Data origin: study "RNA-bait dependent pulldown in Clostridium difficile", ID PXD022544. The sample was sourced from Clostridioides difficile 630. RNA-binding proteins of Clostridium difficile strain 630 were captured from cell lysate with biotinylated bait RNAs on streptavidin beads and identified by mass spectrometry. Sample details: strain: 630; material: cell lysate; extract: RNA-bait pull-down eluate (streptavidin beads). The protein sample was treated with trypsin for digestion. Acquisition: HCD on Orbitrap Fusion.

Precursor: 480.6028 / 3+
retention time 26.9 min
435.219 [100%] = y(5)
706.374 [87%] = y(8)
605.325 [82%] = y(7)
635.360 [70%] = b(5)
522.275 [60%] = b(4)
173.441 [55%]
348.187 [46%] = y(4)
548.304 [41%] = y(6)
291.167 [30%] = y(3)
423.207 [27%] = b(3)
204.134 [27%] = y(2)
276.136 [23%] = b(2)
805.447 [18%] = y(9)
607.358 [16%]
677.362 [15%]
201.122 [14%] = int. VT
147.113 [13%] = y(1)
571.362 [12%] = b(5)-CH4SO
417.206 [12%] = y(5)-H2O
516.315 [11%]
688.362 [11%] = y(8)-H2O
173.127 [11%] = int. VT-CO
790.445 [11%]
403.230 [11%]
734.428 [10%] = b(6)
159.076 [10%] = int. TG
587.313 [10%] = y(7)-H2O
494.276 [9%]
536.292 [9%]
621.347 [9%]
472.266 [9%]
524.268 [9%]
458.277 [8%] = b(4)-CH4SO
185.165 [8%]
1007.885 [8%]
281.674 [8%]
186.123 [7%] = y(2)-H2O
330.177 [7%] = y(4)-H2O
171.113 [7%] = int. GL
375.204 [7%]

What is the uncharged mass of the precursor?
Mass (neutral) 1438.787 Da, computed as (m/z − 1.00728) × 3.

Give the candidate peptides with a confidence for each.
M(+15.99)KFVIVTGLSGSGK
Confidence: confident

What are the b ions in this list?
b2, b3, b4, b5 and b6.

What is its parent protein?
Nucleotide-binding protein CD630_34000 (CD630_34000, Q180P8), residues 1 to 14.

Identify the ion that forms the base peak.
mz=435.219; ion=y(5); description=the last 5 residues (SGSGK), charge 1+